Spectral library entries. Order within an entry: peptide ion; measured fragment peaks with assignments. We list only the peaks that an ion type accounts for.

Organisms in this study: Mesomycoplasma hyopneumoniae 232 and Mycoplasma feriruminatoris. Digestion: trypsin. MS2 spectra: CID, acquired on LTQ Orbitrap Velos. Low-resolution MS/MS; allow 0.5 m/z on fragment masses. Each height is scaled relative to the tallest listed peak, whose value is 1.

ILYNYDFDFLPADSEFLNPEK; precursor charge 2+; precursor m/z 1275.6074
373.28(0.015) [y3];600.43(0.018) [y5];
747.50(0.047) [y6];963.61(0.050) [y8];
964.64(0.038) [y8 iso1];1044.53(0.020) [b8];
1061.49(0.030) [y9-NH3];1078.56(0.058) [y9];
1079.59(0.048) [y9 iso1];1149.61(0.025) [y10];
1174.64(0.054) [b9-NH3];1175.57(0.020) [b9-NH3 iso1];
1191.59(0.076) [b9];1192.66(0.034) [b9 iso1];
1228.63(0.035) [y11-H2O];1229.64(0.058) [y11-NH3];
1230.63(0.035) [y11-NH3 iso1];1246.63(1.000) [y11];
1247.65(0.457) [y11 iso1];1287.74(0.042) [b10-NH3];
1288.75(0.019) [b10-NH3 iso1];1304.70(0.104) [b10];
1305.70(0.100) [b10 iso1];1359.79(0.177) [y12];
1360.74(0.141) [y12 iso1];1506.89(0.076) [y13];
1507.88(0.068) [y13 iso1];1621.90(0.081) [y14];
1622.89(0.053) [y14 iso1];1768.98(0.037) [y15];
1769.88(0.035) [y15 iso1];1884.08(0.065) [y16];
1885.09(0.033) [y16 iso1]
Reliability: firm, 99%

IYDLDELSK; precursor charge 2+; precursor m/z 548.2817
234.19(0.013) [y2];249.14(0.265) [a2];
277.17(0.135) [b2];347.26(0.014) [y3];
392.23(0.129) [b3];393.21(0.019) [b3 iso1];
476.32(0.038) [y4];492.01(0.040) [y8²⁺];
591.37(0.122) [y5];620.27(0.024) [b5];
704.45(0.154) [y6];705.42(0.048) [y6 iso1];
819.47(1.000) [y7];820.46(0.316) [y7 iso1];
982.50(0.176) [y8];983.64(0.071) [y8 iso1]
Reliability: firm, 99%

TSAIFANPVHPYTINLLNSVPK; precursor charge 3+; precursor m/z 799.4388
345.20(0.028) [a4];657.52(0.022) [y6];
680.14(0.029) [y12²⁺];688.47(0.026) [b7-NH3];
837.70(0.024) [y15-H2O²⁺];846.70(0.214) [y15²⁺];
884.60(0.028) [y8];903.77(0.253) [y16²⁺];
939.27(0.469) [y17²⁺];1012.87(1.000) [y18²⁺];
1069.38(0.198) [y19²⁺];1077.43(0.052) [b20²⁺];
1104.95(0.140) [y20²⁺];1358.88(0.029) [y12];
1360.03(0.022) [y12 iso1]
Reliability: firm, 98%

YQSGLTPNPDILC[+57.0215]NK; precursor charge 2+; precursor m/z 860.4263
292.17(0.039) [b2];379.13(0.021) [b3];
421.27(0.070) [y3];531.30(0.022) [b5-H2O];
534.28(0.126) [y4];549.33(0.034) [b5];
586.38(0.045) [y10²⁺];622.40(0.027) [a6];
632.33(0.134) [b6-H2O];647.42(0.073) [y5];
648.48(0.035) [y5 iso1];650.37(0.073) [b6];
714.91(0.023) [y13²⁺];973.56(0.053) [y8];
1070.60(1.000) [y9];1071.60(0.395) [y9 iso1];
1073.54(0.019) [b10];1154.64(0.023) [y10-NH3];
1168.70(0.031) [b11-H2O];1171.65(0.331) [y10];
1172.66(0.164) [y10 iso1];1186.67(0.068) [b11];
1187.57(0.019) [b11 iso1];1281.74(0.019) [b12-H2O];
1284.78(0.025) [y11];1299.76(0.031) [b12];
1300.74(0.020) [b12 iso1];1341.82(0.054) [y12];
1342.89(0.041) [y12 iso1];1410.81(0.023) [y13-H2O];
1428.89(0.165) [y13];1429.86(0.084) [y13 iso1]
Reliability: firm, 99%